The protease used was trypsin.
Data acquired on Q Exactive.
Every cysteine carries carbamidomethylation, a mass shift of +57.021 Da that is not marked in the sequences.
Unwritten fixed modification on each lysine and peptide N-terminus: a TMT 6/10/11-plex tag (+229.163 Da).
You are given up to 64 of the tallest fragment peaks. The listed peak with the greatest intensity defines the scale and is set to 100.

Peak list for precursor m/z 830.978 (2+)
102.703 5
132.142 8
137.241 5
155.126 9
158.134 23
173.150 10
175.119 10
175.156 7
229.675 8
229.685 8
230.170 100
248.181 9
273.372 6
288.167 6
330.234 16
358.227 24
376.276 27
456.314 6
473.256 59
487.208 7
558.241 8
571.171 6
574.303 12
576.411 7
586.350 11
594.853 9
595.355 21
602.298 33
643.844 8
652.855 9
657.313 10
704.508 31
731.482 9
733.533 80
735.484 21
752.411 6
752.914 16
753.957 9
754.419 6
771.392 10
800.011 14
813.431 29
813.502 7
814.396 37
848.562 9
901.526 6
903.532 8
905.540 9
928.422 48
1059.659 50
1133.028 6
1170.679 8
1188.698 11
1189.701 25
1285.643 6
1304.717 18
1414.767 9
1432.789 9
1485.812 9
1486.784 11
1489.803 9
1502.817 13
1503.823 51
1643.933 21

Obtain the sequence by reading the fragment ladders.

The precursor, m/z 830.978 with charge state 2+, has neutral mass 1659.941 Da.

y fragments, read from the C-terminus, starting with one water and one proton (19.018):
y1 376.276: +357.258 = K(+229.16)
y2 733.533: +357.257 = K(+229.16)
y3 848.562: +115.029 = D
y5 1059.659: +211.097 = a gap that may be N + P (this step gives no order)
y6 1188.698: +129.039 = E
Going from the last y ion to the whole peptide (MH+): 472.25 = a gap that may be D + Q, or E + N, or G + W, after taking off the terminal +229.16 (this step gives no order)

Here is the b series, read from the N-terminus and starting from a proton (1.007):
b1 358.227: +357.220 = Q with the terminal +229.16
b2 473.256: +115.029 = D
b3 602.298: +129.042 = E
b? 928.422: +326.124 = tentatively Y + Y
Whole peptide (MH+, less water) minus the last b ion: 714.52 = tentatively K(+229.16) + K(+229.16)

That gives QDE{211.097}DKK; these steps do not settle the rest.

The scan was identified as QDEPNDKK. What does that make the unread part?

PN accounts for the 211.097 gap (calc. 211.096).
The peptide's calculated mass is 1659.940 Da.

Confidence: 99%
Ions assigned: 230.170 whole tag; 330.234 a1+; 358.227 b1+; 376.276 y1+; 473.256 b2+; 574.303 a3+; 594.853 y6++; 602.298 b3+; 733.533 y2+; 848.562 y3+; 928.422 b6+; 1059.659 y5+; 1170.679 y6-H2O+; 1188.698 y6+